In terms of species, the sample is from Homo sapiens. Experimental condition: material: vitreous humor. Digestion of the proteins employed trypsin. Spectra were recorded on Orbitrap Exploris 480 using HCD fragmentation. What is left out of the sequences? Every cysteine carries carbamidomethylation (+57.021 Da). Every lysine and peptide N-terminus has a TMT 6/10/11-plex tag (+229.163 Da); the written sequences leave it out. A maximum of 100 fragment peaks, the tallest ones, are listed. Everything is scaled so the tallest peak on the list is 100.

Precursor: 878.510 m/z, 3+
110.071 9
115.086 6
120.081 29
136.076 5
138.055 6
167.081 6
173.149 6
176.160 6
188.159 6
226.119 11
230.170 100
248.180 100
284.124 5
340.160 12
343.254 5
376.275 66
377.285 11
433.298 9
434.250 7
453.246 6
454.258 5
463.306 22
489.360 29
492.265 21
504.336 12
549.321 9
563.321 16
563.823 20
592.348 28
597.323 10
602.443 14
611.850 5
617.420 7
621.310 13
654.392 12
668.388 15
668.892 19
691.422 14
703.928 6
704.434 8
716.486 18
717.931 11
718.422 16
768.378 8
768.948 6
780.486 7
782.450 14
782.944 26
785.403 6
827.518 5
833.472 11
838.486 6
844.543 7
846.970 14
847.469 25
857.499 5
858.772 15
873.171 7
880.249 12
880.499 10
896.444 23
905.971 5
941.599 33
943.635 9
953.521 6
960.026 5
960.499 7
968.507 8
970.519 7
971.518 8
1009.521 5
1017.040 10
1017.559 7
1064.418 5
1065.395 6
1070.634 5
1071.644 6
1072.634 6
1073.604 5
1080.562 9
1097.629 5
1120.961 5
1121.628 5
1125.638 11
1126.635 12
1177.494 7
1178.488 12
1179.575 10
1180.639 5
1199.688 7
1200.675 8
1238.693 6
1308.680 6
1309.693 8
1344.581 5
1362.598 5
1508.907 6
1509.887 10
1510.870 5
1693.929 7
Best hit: FDEFKPLVEEPQNLIK [99%]
PTMs: only the fixed ones
Theoretical neutral mass: 2632.5085 Da
Explained intensity: 44%
Cleavages seen: 14 of 15
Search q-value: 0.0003
Measured neutral mass: 2632.508 Da
Peak annotations: {"y1": 376.28, "y2": 489.36, "y3": 602.44, "y4": 716.49, "y5": 844.54, "y6": 941.60, "y7": 1070.63, "y8": 1199.69, "y11": 1508.91, "y14++": 1071.64, "b2": 492.27, "b3": 621.31, "b4": 768.38, "b5": 1125.64, "b5++": 563.32, "b6++": 611.85, "b7++": 668.39, "b8++": 717.93, "b9++": 782.45, "b10++": 846.97, "y5-NH3": 827.52, "int(PQN)": 340.16, "int(PQNL)": 453.25, "imm. F": 120.08, "whole tag": 230.17, "b5++ isotope": 563.82, "b7++ isotope": 668.89, "b10++ isotope": 847.47, "b5 isotope": 1126.64}